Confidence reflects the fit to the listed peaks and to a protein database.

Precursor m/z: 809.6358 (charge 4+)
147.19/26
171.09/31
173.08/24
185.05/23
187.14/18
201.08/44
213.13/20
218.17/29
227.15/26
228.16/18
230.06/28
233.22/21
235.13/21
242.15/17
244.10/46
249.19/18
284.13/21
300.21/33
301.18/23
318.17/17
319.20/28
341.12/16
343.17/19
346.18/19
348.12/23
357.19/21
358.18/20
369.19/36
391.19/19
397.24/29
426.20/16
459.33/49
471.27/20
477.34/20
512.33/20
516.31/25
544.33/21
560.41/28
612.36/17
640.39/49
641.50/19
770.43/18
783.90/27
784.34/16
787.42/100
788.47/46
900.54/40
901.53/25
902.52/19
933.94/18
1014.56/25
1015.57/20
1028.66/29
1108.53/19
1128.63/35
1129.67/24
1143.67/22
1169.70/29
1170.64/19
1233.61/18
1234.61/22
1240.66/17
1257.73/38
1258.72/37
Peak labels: y1 +K = 147.19, y2 +A = 218.17, y3 +T = 319.20, y5 +SA = 477.34, y11 = 1233.61, y14(2+) +FSV = 783.90, b2 +KD = 244.10, b3 +P = 341.12, b3(2+) = 171.09, b6 +EGL = 640.39, b7 +F = 787.42, b8 +L = 900.54, b9 +Q = 1028.66, b10 +D = 1143.67, b11 +N = 1257.73, y5-18 = 459.33, b2-17 = 227.15, b7-17 = 770.43, b11-17 = 1240.66, a6 = 612.36, b6 M+1 = 641.50, b7 M+1 = 788.47, b8 M+1 = 901.53, b11 M+1 = 1258.72
Possible sequences:
1. KDPEGLFLQDNIVAEFSVDENGH(cam)M(ox)SATAK (45%)
2. KDPEGLFLQDNIVAEFSVDE(cam)NGHM(ox)SATAK (15%)
3. KDPEGLFLQDNIVAEFSVD(cam)ENGHM(ox)SATAK (10%)
4. none of these (30%)
Precursor neutral mass: 3234.514 Da

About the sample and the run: Proteolytic enzyme: trypsin. Fragmentation was done with HCD. The fragment scans are low resolution (about ±0.5 m/z).